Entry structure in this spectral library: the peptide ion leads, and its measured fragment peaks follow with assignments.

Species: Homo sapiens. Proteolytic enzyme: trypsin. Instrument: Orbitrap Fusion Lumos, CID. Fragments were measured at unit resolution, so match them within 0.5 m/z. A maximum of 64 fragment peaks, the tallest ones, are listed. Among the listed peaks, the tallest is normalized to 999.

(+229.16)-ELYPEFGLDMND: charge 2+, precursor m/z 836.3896
248.11 27 y2
379.15 42 y3
472.26 102 b2
473.35 32 b2 13C
477.15 52 y4-NH3
494.18 82 y4
495.15 37
531.23 36
533.58 68
590.14 123 y5-NH3
607.40 49
634.54 34
635.38 999 b3
636.38 599
647.22 85 y6-NH3
647.84 211
659.37 60
660.30 42
664.26 101 y6
665.23 80
713.30 58
747.72 35
770.35 83
771.37 33
772.35 31
780.40 32
786.42 27
794.25 49 y7-NH3
795.22 44
811.31 159 y7
812.35 171
813.55 36
817.31 28
818.38 57
819.26 57
822.58 35
827.97 75
861.42 259 b5
862.44 262
887.46 28
904.34 39
905.30 79
1008.46 198 b6
1009.47 340
1019.45 26 y9-H2O
1020.38 158 y9-NH3
1021.39 205
1037.37 443 y9
1038.38 769
1039.43 49
1065.53 42 b7
1066.51 91
1071.58 33
1100.19 25
1110.90 55
1178.61 140 b8
1179.58 448
1180.75 28
1200.40 30 y10
1201.42 82
1293.66 48 b9
1294.64 194
1424.58 36 b10
1425.73 210
Match probability: 99%